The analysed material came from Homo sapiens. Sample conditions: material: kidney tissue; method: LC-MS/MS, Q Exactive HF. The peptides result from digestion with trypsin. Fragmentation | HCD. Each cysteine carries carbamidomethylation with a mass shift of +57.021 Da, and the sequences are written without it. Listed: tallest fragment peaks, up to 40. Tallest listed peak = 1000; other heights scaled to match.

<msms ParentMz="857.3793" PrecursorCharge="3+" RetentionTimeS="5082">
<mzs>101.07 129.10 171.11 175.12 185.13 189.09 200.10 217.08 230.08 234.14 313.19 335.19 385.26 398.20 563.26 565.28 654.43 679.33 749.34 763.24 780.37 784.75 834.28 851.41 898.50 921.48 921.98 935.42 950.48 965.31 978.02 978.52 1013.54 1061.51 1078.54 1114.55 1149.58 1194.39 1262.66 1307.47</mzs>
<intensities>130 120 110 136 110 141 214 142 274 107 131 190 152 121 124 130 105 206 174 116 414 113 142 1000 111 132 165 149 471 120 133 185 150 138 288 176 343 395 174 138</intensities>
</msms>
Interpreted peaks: 101.07 (imm(Q)), 129.10 (y1-H2O), 171.11 (internal VA), 185.13 (internal LA), 189.09 (internal TS), 200.10 (internal AQ), 217.08 (internal SE), 230.08 (b2), 234.14 (y2), 313.19 (internal LAQ), 335.19 (y3), 565.28 (y5), 679.33 (y6), 763.24 (b7), 780.37 (y7), 834.28 (b8), 851.41 (y8), 950.48 (y9), 965.31 (b9), 1061.51 (y10-NH3), 1078.54 (y10), 1149.58 (y11), 1194.39 (b11), 1262.66 (y12), 1307.47 (b12)
Candidate: NDDDSSEAMNDILAQVATNTETSK isolated at M+1 (90%)
Modified residues: none | Formula: C101H165N29O47S | Explained intensity: 73% | Cleavages seen: 15 of 23 | Protein match: AP-1 complex subunit gamma-1 (AP1G1, O43747) | Neutral mass: 2569.116 Da (M+1 peak) | Order taken from the database: N1-D2, D3-E7, N10-D11, T20-E21, S23-K24